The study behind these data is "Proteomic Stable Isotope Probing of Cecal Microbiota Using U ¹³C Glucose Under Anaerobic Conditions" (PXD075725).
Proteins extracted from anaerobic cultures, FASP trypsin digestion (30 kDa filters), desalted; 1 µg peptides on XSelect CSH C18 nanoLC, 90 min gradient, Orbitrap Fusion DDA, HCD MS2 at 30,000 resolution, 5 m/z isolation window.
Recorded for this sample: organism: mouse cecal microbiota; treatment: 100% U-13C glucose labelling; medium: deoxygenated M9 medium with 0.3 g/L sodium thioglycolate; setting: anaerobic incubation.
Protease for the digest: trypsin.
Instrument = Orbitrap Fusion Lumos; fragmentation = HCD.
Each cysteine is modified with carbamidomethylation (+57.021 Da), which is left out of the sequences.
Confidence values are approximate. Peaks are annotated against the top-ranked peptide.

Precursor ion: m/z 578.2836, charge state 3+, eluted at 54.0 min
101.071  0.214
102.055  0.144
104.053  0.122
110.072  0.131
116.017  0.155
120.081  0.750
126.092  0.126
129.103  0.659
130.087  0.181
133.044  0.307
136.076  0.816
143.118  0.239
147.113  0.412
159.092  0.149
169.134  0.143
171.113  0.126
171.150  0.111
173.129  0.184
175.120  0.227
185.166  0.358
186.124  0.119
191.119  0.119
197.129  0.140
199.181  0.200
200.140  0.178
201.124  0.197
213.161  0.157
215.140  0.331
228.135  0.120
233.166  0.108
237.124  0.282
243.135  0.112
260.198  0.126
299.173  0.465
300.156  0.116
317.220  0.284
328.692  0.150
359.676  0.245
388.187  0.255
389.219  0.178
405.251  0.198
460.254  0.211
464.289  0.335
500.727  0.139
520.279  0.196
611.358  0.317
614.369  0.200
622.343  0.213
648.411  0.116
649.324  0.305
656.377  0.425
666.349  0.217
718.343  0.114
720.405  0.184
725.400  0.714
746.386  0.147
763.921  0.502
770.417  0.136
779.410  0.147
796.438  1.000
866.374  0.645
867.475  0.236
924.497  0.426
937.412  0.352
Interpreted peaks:
147.113  y1+ +K
260.198  y2+ +I
317.220  y3+ +G
464.289  y4+ +F
611.358  y5+ +F
725.400  y6+ +N
796.438  y7+ +A
867.475  y8+ +A
924.497  y9+ +G
405.251  b3+ +KYI
520.279  b4+ +D
649.324  b5+ +E
866.374  b7+ +CG
937.412  b8+ +A
129.103  y1-H2O+
130.087  y1-NH3+
779.410  y7-NH3+
143.118  internal-GI-CO
171.113  internal-GI
102.055  imm E
120.081  imm F
133.044  imm C(cam)
136.076  imm Y
Top candidate: KYIDECGAANFFGIK
Reliability: very high
PTMs: only the fixed ones | Chemical formula: C79H117N19O23S | Precursor mass error: -0.0 ppm | Share of listed intensity explained: 53% | Bond coverage: 12 of 14 | Observed mass: 1731.829 Da